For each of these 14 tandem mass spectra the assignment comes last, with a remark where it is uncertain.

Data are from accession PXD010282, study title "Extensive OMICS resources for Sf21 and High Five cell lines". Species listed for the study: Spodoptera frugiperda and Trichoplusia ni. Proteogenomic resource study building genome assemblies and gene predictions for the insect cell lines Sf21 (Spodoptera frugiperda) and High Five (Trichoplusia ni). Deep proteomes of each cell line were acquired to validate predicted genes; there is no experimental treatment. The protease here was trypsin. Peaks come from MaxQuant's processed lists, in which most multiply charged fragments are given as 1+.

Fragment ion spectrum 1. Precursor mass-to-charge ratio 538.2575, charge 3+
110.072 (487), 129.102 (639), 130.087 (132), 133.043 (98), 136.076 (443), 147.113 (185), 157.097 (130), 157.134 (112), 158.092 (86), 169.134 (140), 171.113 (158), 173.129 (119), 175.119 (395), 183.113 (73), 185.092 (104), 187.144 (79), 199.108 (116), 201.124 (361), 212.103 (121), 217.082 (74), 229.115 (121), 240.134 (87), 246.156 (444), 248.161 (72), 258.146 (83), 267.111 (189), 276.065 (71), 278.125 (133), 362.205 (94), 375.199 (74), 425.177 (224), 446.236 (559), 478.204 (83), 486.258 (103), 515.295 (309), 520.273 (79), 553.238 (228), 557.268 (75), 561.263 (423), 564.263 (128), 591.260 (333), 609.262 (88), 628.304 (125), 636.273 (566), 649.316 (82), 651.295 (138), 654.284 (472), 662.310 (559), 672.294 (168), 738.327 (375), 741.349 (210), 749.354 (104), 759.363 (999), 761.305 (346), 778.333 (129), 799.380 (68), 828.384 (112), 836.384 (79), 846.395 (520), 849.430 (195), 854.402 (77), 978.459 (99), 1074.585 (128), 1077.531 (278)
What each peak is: 175.119 y1 | 246.156 y2 | 375.199 y3 | 446.236 y4 | 561.263 y5 | 662.310 y6 | 759.363 y7 | 846.395 y8 | 425.177 b4 | 553.238 b5 | 654.284 b6 | 854.402 b8 | 158.092 y1-NH3 | 741.349 y7-H2O | 828.384 y8-H2O | 278.125 b3-H2O | 636.273 b6-H2O | 749.354 b7-H2O | 836.384 b8-H2O | 157.097 int. SP-CO | 171.113 int. PT-CO | 173.129 int. IS-CO | 183.113 int. IS-H2O | 185.092 int. SP | 199.108 int. PT | 201.124 int. IS | 217.082 int. TD | 267.111 int. HE | 110.072 imm H
Likeliest peptide: SAHEQTISPTDAEAR [very strong, 99%]

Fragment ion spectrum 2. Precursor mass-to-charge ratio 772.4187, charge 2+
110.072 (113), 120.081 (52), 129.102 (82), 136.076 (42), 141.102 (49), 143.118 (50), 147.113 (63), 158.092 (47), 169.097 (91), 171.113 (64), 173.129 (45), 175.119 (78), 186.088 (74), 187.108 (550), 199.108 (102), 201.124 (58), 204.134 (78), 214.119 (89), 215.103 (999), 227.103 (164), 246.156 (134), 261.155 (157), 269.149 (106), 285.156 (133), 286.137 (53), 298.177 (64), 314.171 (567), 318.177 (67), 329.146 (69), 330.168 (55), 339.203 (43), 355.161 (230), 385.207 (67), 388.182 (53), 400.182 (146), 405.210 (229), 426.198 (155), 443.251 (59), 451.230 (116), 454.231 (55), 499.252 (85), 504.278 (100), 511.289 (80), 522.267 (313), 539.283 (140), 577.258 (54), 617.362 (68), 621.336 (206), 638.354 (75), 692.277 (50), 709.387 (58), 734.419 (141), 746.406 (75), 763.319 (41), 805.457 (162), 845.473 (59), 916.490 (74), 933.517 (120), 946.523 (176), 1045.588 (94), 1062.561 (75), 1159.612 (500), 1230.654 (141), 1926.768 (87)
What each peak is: 147.113 y1 | 204.134 y2 | 318.177 y3 | 405.210 y4 | 504.278 y5 | 617.362 y6 | 746.406 y7 | 845.473 y8 | 946.523 y9 | 1045.588 y10 | 215.103 b2 | 314.171 b3 | 499.252 b5 | 129.102 y1-H2O | 388.182 y4-NH3 | 187.108 a2 | 143.118 int. AV-CO | 158.092 int. NA-CO | 171.113 int. AV | 173.129 int. VT-CO | 186.088 int. NA | 201.124 int. VT | 214.119 int. VN | 285.156 int. VNA | 329.146 int. DVN | 330.168 int. TVE | 400.182 int. DVNA | 443.251 int. TVEL
Likeliest peptide: VDVNAVTVELVSNGK [very strong, 98%]

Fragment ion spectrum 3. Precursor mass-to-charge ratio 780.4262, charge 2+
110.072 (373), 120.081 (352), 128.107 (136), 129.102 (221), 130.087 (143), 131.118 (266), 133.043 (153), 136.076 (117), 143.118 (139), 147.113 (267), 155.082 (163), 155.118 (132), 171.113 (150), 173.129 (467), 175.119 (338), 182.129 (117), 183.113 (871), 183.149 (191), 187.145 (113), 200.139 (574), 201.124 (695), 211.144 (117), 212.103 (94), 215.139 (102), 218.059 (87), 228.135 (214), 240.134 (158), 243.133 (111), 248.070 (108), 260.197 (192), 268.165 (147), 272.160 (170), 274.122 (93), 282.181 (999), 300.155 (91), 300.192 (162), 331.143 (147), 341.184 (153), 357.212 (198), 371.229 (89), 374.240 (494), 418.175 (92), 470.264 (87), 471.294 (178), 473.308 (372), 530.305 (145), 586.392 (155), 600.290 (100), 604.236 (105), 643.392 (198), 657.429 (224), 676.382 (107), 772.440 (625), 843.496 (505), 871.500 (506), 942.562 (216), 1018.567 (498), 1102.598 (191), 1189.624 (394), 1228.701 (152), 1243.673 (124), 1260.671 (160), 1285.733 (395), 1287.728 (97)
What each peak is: 147.113 y1 | 260.197 y2 | 374.240 y3 | 473.308 y4 | 586.392 y5 | 657.429 y6 | 843.496 y8 | 942.562 y9 | 1102.598 y10 | 1189.624 y11 | 1260.671 y12 | 201.124 b2 | 300.192 b3 | 371.229 b4 | 129.102 y1-H2O | 130.087 y1-NH3 | 357.212 y3-NH3 | 183.113 b2-H2O | 282.181 b3-H2O | 173.129 a2 | 143.118 int. VA-CO | 171.113 int. VA | 200.139 int. NL-CO | 228.135 int. NL | 248.070 int. SC[+57.0215] | 272.160 int. TVA | 300.155 int. DAL | 331.143 int. C[+57.0215]VA | 418.175 int. VASC[+57.0215] | 133.043 imm C(cam)
Likeliest peptide: VTVASC[+57.0215]VADALVNLK [very strong, 99%]

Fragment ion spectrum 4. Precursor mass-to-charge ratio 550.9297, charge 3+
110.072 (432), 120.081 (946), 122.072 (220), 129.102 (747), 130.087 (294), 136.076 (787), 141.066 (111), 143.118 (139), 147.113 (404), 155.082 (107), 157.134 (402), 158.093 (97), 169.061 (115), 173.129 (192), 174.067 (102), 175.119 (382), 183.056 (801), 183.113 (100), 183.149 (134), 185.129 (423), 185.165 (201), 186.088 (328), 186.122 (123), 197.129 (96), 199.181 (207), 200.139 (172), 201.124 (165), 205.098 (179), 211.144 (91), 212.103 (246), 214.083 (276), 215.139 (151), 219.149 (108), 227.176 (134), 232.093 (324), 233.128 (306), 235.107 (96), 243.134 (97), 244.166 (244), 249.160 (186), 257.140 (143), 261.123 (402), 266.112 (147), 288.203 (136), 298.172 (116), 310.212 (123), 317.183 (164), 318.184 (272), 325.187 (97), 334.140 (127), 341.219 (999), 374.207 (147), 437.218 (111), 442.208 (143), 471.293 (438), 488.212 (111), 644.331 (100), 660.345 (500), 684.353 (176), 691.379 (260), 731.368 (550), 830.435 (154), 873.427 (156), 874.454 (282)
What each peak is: 147.113 y1 | 244.166 y2 | 644.331 y5 | 731.368 y6 | 830.435 y7 | 488.212 b5 | 129.102 y1-H2O | 130.087 y1-NH3 | 169.061 b2-H2O | 266.112 b3-H2O | 120.081 imm F
Likeliest peptide: EGPGFADFVSEDRPK [strong, 90%]

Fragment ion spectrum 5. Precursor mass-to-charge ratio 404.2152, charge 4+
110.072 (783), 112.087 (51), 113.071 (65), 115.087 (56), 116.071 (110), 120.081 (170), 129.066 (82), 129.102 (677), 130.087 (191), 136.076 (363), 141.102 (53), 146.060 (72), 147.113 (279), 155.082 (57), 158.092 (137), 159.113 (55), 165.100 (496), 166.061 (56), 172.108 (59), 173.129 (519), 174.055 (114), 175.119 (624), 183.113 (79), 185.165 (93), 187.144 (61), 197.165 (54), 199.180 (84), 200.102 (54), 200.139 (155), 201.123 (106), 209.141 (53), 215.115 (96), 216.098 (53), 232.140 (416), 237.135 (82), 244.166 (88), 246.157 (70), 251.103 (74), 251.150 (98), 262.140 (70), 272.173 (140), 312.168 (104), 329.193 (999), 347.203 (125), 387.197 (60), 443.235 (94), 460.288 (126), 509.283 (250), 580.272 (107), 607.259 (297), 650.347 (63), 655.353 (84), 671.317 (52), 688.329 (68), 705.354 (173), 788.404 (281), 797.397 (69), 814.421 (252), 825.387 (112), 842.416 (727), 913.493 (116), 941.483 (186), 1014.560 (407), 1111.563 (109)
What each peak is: 175.119 y1 | 232.140 y2 | 329.193 y3 | 165.100 y3 2+ | 705.354 b6 | 842.416 b7 | 941.483 b8 | 158.092 y1-NH3 | 215.115 y2-NH3 | 312.168 y3-NH3 | 655.353 y7-H2O | 688.329 b6-NH3 | 825.387 b7-NH3 | 814.421 a7 | 913.493 a8 | 155.082 int. PG | 209.141 int. HV-CO | 237.135 int. HV | 110.072 imm H | 112.087 imm R-NH3 | 136.076 imm Y
Likeliest peptide: KLDYGQHVVSGTPGR [strong, 90%]

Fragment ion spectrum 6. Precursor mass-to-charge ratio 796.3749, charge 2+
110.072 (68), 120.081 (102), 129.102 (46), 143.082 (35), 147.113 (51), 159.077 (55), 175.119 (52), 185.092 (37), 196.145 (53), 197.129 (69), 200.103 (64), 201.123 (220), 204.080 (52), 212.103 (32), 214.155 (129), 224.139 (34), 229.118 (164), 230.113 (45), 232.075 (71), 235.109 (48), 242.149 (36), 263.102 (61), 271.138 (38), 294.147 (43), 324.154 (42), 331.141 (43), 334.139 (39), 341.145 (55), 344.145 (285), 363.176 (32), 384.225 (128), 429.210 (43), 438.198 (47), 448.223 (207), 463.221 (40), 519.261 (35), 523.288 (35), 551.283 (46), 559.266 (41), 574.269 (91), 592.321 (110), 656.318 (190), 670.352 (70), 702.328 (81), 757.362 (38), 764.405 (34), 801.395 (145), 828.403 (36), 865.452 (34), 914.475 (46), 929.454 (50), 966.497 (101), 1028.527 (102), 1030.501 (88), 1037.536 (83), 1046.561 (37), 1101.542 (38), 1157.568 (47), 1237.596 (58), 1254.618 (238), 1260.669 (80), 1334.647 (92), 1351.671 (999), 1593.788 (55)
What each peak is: 147.113 y1 | 294.147 y2 | 559.266 y4 | 656.318 y5 | 757.362 y6 | 828.403 y7 | 929.454 y8 | 1030.501 y9 | 1101.542 y10 | 229.118 b2 | 344.145 b3 | 129.102 y1-H2O | 592.321 y5-CH4SO | 764.405 y7-CH4SO | 865.452 y8-CH4SO | 966.497 y9-CH4SO | 1037.536 y10-CH4SO | 201.123 a2 | 334.139 int. DFA | 363.176 int. PHQ | 110.072 imm H | 120.081 imm F
Likeliest peptide: DLDFATTATPHQM[+15.9949]K [very strong, 99%]

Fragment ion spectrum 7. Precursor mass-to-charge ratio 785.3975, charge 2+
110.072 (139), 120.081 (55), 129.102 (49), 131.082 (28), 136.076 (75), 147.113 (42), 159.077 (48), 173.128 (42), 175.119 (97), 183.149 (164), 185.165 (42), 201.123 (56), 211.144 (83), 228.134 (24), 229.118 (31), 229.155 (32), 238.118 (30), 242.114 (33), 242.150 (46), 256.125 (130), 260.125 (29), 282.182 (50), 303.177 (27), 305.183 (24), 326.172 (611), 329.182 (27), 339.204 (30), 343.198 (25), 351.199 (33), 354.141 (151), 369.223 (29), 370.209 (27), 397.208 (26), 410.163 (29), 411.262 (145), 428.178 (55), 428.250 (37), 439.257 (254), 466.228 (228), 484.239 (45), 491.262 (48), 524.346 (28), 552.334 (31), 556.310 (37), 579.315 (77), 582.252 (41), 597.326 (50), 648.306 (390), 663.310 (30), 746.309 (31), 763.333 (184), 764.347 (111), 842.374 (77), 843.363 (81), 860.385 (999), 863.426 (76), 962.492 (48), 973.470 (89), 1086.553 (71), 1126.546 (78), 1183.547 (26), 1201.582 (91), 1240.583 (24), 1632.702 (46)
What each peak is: 175.119 y1 | 369.223 y3 | 229.118 b2 | 1201.582 b10 | 1086.553 y9-NH3 | 1183.547 b10-H2O | 201.123 a2 | 110.072 imm H | 136.076 imm Y
Likeliest peptide: DLHTVEEYTIPPR [weak, 40%]; KVADAAISDLEYM[+15.9949]K [very weak, 5%]
Different peptides fit this precursor.

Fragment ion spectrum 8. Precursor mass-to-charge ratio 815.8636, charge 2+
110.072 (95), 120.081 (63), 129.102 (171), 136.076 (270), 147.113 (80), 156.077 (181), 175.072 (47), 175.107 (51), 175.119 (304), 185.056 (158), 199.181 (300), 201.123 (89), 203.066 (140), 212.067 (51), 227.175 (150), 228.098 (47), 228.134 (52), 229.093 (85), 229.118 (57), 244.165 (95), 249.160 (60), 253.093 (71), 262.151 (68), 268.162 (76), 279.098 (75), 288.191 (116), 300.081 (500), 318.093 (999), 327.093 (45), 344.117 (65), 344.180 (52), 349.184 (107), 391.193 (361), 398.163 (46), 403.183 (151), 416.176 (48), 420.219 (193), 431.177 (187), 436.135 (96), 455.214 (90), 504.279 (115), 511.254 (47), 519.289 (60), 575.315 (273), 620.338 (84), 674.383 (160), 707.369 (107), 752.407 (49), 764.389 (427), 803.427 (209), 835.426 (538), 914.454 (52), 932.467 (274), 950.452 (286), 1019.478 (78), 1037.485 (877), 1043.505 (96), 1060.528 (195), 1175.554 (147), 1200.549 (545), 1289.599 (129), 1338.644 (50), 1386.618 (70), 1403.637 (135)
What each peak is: 175.119 y1 | 262.151 y2 | 349.184 y3 | 420.219 y4 | 519.289 y5 | 620.338 y6 | 707.369 y7 | 764.389 y8 | 835.426 y9 | 950.452 y10 | 1037.485 y11 | 1200.549 y12 | 203.066 b2 | 318.093 b3 | 431.177 b4 | 1019.478 y11-H2O | 185.056 b2-H2O | 300.081 b3-H2O | 175.072 a2 | 403.183 a4 | 201.123 int. TV | 229.118 int. DL | 136.076 imm Y
Likeliest peptide: DSDLYSDAGSTVASSR [very strong, 99%]

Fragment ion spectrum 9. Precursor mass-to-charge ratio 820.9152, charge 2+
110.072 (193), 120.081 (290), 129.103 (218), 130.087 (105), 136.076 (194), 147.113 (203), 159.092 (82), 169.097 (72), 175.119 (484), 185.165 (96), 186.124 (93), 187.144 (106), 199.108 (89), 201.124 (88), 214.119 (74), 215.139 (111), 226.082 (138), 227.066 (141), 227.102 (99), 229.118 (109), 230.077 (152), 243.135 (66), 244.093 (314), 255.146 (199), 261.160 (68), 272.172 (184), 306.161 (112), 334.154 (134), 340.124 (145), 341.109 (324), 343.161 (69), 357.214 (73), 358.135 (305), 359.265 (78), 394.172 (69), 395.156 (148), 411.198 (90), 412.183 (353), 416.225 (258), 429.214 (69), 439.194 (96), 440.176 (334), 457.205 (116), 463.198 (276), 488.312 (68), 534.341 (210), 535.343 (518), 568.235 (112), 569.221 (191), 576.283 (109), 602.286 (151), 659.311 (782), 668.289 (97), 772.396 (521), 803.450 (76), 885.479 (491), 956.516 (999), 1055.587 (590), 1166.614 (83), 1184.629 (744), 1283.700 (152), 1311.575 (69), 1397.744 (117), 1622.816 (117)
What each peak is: 175.119 y1 | 272.172 y2 | 416.225 y4 | 602.286 y6 | 659.311 y7 | 772.396 y8 | 885.479 y9 | 956.516 y10 | 1055.587 y11 | 1184.629 y12 | 1283.700 y13 | 1397.744 y14 | 244.093 b2 | 358.135 b3 | 457.205 b4 | 255.146 y2-NH3 | 1166.614 y12-H2O | 226.082 b2-H2O | 227.066 b2-NH3 | 340.124 b3-H2O | 341.109 b3-NH3 | 439.194 b4-H2O | 440.176 b4-NH3 | 568.235 b5-H2O | 569.221 b5-NH3 | 668.289 b6-NH3 | 186.124 int. NV-CO | 201.124 int. VE-CO | 214.119 int. NV | 229.118 int. VE | 230.077 int. DN | 343.161 int. NVE
Likeliest peptide: QDNVEVALLGGEGSPR [very strong, 99%]

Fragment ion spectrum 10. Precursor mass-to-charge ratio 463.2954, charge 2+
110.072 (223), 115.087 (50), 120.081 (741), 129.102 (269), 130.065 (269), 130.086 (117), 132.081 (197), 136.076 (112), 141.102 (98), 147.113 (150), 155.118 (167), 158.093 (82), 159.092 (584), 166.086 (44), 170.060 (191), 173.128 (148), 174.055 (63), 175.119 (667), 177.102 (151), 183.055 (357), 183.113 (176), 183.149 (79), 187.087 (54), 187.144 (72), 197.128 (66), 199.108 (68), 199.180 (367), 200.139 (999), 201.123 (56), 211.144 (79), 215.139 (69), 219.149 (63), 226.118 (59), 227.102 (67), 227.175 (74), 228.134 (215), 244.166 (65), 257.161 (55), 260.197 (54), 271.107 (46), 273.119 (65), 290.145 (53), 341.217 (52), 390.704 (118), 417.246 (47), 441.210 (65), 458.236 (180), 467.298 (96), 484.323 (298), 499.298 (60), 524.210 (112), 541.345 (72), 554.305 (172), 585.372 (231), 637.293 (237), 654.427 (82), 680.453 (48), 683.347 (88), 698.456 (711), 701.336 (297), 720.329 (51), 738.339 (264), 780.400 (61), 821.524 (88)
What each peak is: 175.119 y1 | 484.323 y4 | 585.372 y5 | 698.456 y6 | 228.134 b2 | 341.217 b3 | 158.093 y1-NH3 | 257.161 y2-NH3 | 467.298 y4-NH3 | 200.139 a2
Likeliest peptide: NILTPIVR [strong, 95%]

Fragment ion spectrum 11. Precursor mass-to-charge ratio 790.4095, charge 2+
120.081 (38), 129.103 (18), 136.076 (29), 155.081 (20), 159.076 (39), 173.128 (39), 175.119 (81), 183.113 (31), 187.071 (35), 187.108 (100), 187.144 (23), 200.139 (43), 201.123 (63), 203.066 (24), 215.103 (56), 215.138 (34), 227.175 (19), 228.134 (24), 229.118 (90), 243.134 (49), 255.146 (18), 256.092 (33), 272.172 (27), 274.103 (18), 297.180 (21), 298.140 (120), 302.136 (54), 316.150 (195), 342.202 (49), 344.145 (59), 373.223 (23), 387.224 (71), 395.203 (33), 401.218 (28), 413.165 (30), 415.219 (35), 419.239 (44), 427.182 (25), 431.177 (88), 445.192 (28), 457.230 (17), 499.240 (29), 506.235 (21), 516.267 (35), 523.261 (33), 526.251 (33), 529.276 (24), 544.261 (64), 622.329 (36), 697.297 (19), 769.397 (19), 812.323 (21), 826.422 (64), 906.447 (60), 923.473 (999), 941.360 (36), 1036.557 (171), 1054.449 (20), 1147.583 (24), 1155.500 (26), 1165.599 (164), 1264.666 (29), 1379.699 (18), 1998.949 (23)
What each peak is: 175.119 y1 | 395.203 y3 | 523.261 y4 | 622.329 y5 | 769.397 y6 | 826.422 y7 | 923.473 y8 | 1036.557 y9 | 1165.599 y10 | 1264.666 y11 | 1379.699 y12 | 201.123 b2 | 316.150 b3 | 415.219 b4 | 544.261 b5 | 506.235 y4-NH3 | 906.447 y8-NH3 | 1147.583 y10-H2O | 183.113 b2-H2O | 298.140 b3-H2O | 526.251 b5-H2O | 173.128 a2 | 387.224 a4 | 516.267 a5 | 155.081 int. PG | 187.108 int. DV-CO | 200.139 int. VQ-CO | 203.066 int. SD | 215.103 int. DV | 215.138 int. EL-CO | 228.134 int. VQ | 229.118 int. VE | 243.134 int. EL | 302.136 int. SDV | 342.202 int. VEL | 344.145 int. DVE | 401.218 int. PGFV | 431.177 int. SDVE | 457.230 int. DVEL | 529.276 int. PGFVQ | 120.081 imm F | 136.076 imm Y
Likeliest peptide: LSDVELPGFVQGYR [very strong, 99%]

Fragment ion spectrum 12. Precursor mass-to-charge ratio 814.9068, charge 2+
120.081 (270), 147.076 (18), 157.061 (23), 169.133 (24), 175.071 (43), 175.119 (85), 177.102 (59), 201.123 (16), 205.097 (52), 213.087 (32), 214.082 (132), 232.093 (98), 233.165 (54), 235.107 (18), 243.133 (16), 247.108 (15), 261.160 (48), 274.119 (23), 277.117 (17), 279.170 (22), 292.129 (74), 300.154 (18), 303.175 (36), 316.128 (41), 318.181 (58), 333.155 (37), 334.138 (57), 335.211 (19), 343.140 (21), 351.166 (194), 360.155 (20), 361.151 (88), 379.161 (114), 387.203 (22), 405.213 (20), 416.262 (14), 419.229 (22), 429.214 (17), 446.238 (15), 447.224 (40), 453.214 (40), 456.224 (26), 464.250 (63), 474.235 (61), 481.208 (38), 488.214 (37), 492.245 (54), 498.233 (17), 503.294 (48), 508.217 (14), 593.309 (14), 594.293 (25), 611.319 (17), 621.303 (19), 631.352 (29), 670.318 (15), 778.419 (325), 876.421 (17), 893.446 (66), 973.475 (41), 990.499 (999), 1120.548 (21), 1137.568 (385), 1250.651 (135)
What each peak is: 175.119 y1 | 303.175 y2 | 416.262 y3 | 503.294 y4 | 631.352 y5 | 778.419 y6 | 893.446 y7 | 447.224 y7 2+ | 990.499 y8 | 1137.568 y9 | 1250.651 y10 | 175.071 b2 | 232.093 b3 | 379.161 b4 | 492.245 b5 | 876.421 y7-NH3 | 973.475 y8-NH3 | 1120.548 y9-NH3 | 157.061 b2-H2O | 214.082 b3-H2O | 361.151 b4-H2O | 474.235 b5-H2O | 621.303 b6-H2O | 147.076 a2 | 351.166 a4 | 464.250 a5 | 177.102 int. GF-CO | 201.123 int. SL | 205.097 int. GF | 213.087 int. PD | 233.165 int. FL-CO | 261.160 int. FL | 274.119 int. SGF-H2O | 292.129 int. SGF | 318.181 int. GFL | 360.155 int. FPD | 405.213 int. SGFL | 488.214 int. PDFQ | 120.081 imm F
Likeliest peptide: SSGFLFPDFQSLQR [very strong, 99%]

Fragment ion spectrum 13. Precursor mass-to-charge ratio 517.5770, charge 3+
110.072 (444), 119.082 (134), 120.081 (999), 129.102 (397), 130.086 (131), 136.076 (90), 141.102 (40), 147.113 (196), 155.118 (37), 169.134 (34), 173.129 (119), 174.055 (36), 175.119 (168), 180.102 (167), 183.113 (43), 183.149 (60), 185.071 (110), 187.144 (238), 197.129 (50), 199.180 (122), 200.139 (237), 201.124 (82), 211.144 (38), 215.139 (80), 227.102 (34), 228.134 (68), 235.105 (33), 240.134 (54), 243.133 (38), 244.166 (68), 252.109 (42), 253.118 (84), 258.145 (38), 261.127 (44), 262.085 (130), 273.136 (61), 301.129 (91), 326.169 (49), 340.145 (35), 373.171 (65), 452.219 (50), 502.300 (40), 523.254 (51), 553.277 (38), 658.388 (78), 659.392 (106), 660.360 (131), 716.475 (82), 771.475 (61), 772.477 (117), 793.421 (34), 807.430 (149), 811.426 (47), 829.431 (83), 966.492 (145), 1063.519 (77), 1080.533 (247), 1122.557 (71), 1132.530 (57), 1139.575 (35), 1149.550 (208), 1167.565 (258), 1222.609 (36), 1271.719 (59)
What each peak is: 253.118 y2 | 258.145 b2 | 373.171 b3 | 829.431 b7 | 966.492 b8 | 1080.533 b9 | 1167.565 b10 | 235.105 y2-H2O | 240.134 b2-H2O | 811.426 b7-H2O | 1149.550 b10-H2O | 1139.575 a10 | 110.072 imm H | 120.081 imm F
Likeliest peptide: KEDIETLHNSMFS [very strong, 99%]

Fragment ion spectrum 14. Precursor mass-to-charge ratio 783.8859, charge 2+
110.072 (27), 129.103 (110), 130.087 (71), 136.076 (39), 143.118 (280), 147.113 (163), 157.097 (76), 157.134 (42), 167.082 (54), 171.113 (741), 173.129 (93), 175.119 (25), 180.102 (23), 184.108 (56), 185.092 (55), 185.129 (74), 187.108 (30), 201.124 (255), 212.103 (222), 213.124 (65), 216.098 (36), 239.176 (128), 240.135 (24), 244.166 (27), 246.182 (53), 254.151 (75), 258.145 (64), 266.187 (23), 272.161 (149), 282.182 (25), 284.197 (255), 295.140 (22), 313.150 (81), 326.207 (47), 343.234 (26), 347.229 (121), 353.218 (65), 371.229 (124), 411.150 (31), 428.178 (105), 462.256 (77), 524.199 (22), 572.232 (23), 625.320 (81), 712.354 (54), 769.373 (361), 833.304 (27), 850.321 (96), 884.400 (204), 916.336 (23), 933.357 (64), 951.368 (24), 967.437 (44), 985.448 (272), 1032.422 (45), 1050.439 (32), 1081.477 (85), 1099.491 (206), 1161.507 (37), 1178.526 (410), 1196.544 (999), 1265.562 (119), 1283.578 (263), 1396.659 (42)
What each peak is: 147.113 y1 | 246.182 y2 | 347.229 y3 | 462.256 y4 | 625.320 y5 | 712.354 y6 | 769.373 y7 | 884.400 y8 | 985.448 y9 | 1099.491 y10 | 1196.544 y11 | 1283.578 y12 | 1396.659 y13 | 171.113 b2 | 284.197 b3 | 371.229 b4 | 129.103 y1-H2O | 130.087 y1-NH3 | 967.437 y9-H2O | 1081.477 y10-H2O | 1178.526 y11-H2O | 1265.562 y12-H2O | 266.187 b3-H2O | 353.218 b4-H2O | 143.118 a2 | 343.234 a4 | 157.097 int. SP-CO | 157.134 int. AL-CO | 167.082 int. SP-H2O | 173.129 int. LS-CO | 184.108 int. PN-CO | 185.092 int. SP | 185.129 int. AL | 201.124 int. LS | 212.103 int. PN | 216.098 int. NT | 254.151 int. ALS-H2O | 272.161 int. ALS | 295.140 int. PNT-H2O | 313.150 int. PNT | 428.178 int. PNTD | 572.232 int. PNTDGS | 136.076 imm Y
Likeliest peptide: VALSPNTDGSYDTVK [very strong, 99%]